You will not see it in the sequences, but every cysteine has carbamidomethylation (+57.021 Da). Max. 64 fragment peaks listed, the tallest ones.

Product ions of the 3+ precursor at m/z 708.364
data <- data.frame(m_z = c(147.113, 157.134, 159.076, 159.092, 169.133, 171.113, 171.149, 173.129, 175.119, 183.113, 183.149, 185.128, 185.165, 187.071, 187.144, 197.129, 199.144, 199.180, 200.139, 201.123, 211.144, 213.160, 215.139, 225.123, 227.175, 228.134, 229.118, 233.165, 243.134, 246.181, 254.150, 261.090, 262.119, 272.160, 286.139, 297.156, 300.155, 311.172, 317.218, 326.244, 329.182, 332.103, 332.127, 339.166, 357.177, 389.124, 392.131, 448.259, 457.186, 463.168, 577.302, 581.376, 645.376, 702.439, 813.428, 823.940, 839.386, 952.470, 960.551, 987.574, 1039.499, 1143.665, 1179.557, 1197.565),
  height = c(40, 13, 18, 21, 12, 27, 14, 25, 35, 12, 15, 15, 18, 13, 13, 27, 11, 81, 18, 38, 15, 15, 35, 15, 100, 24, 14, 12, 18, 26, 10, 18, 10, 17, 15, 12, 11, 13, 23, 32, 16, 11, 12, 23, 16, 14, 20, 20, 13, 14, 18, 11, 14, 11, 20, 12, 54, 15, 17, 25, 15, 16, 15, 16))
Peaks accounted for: 147.113 = y(1) | 246.181 = y(2) | 317.218 = y(3) | 448.259 = y(4) | 577.302 = y(5) | 839.386 = y(7) | 952.470 = y(8) | 1039.499 = y(9) | 1197.565 = y(11) | 227.175 = b(2) | 326.244 = b(3) | 813.428 = b(8) | 1179.557 = y(11)-H2O | 199.180 = a(2) | 228.134 = int(GLG) | 332.103 = int(CGN) | 332.127 = int(EMA) | 389.124 = int(CGNG) | 392.131 = int(MME) | 463.168 = int(MEMA)
Best match: ILVVCGNGLGTSLMMEMAVK (prob. 99%)
Molecular formula: C90H159N23O27S4
Species: Aliivibrio salmonicida
Neutral mass: 2122.070 Da
Stretches of unproven order: V4-G8, G10-T11
Probably co-isolated: TGLGVDAVLETIVK, charge 2, m/z 707.91; its peaks: 159.076 = b(2) | 272.160 = b(3) | 329.182 = b(4) | 702.439 = y(6) | 987.574 = y(9) | 1143.665 = y(11)

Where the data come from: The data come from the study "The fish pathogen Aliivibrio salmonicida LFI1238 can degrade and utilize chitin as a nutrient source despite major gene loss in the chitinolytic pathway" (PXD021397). The sample was obtained from Aliivibrio salmonicida LFI1238. The study tests whether the fish pathogen Aliivibrio salmonicida LFI1238 can degrade and use chitin despite gene decay in its chitinolytic pathway. Proteomics was done on cultures grown on beta-chitin as the sole carbon source, split into supernatant, cell pellet and substrate-bound fractions, to detect the chitinase and lytic polysaccharide monooxygenases. Peptides were produced with trypsin as the protease. Instrument and fragmentation method: Q Exactive, HCD.